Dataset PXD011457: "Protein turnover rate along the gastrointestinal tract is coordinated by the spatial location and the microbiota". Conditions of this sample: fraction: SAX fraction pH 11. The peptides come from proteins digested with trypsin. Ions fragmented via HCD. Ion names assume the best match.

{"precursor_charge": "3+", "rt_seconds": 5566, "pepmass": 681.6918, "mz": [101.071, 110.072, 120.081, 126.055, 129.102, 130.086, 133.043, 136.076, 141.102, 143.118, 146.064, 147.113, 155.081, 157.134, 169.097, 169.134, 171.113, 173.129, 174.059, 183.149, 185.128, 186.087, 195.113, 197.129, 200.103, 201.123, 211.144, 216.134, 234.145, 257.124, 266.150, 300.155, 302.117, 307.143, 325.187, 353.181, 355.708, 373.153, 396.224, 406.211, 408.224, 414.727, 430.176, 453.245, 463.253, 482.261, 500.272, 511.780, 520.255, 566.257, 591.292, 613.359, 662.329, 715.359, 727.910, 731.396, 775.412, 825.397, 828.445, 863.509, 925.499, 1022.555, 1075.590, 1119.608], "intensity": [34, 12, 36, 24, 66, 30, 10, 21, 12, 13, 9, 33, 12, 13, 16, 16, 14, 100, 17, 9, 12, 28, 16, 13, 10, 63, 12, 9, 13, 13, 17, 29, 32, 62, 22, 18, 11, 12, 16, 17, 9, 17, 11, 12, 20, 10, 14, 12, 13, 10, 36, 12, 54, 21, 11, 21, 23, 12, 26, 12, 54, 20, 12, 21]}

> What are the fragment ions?
147.11 y1 +K; 234.15 y2 +S; 731.40 y7; 828.45 y8 +P; 414.73 y8 2+; 925.50 y9 +P; 463.25 y9 2+; 1022.56 y10 +P; 511.78 y10 2+; 1119.61 y11 +P; 174.06 b1 +(ac)-M; 302.12 b2 +Q; 373.15 b3 +A; 430.18 b4 +G; 825.40 b8; 129.10 y1-H2O; 130.09 y1-NH3; 216.13 y2-H2O; 406.21 y8-NH3 2+; 146.06 a1; 257.12 internal QAG; 325.19 internal PVQ; 396.22 internal PVQA; 101.07 imm(Q)

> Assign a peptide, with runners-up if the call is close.
(ac)-MQAGPVQAVPPPPPVATESK
Confidence in the match: 99%

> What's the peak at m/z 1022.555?
m/z 1022.555 corresponds to y10, i.e. the last 10 residues (PPPPVATESK), charge 1+.

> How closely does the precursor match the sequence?
By calculation the m/z is 681.6908, which means an error of +1.4 ppm.

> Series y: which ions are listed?
y1, y2, y7, y8, y9, y10 and y11.